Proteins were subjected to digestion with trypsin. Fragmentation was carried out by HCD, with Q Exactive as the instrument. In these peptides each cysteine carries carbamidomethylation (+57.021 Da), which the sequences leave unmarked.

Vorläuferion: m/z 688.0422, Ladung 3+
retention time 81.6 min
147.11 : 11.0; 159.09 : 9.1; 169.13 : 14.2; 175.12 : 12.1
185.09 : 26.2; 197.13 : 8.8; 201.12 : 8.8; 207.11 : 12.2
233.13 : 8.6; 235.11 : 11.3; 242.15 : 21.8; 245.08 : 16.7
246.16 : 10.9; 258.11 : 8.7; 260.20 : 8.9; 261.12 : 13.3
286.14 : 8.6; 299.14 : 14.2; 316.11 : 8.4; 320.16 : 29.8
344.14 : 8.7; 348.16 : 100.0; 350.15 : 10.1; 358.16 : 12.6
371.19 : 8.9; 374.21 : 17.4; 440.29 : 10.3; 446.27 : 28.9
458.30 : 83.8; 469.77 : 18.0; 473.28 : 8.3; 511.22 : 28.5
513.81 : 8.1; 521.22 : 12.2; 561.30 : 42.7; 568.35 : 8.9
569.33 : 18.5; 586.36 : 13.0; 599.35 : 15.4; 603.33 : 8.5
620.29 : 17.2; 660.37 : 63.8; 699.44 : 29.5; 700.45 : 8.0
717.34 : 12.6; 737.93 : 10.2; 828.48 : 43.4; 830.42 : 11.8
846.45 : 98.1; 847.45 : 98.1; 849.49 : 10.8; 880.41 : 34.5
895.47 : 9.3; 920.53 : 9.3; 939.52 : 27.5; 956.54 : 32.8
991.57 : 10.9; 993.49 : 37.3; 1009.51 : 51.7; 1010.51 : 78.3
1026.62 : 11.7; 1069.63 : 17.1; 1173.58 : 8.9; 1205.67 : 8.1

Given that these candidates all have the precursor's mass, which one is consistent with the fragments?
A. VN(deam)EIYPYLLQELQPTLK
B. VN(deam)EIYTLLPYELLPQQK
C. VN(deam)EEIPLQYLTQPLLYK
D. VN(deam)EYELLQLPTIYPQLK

Option: A; peptide: VN(deam)EIYPYLLQELQPTLK. Counting the matched b and y ions gives 13 for A, 3 for B, 2 for C and 3 for D.

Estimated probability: 0.98
Marked peaks:
| m/z | ion |
|---|---|
| 458.30 | y4 |
| 828.48 | y7 |
| 993.49 | b8 |
| 880.41 | b7 |
| 956.54 | y8 |
| 699.44 | y6 |
| 939.52 | y8-NH3 |
| 569.33 | y5-NH3 |
| 469.77 | y8-H2O++ |
| 374.21 | int. IYP |
| 620.29 | b5 |
| 1069.63 | y9 |
| 586.36 | y5 |
| 358.16 | int. N(deam)EI |
| 717.34 | b6 |
| 521.22 | int. N(deam)EIY |
| 147.11 | y1 |
| 440.29 | y4-H2O |
| 568.35 | y5-H2O |
| 260.20 | y2 |
| 344.14 | b3 |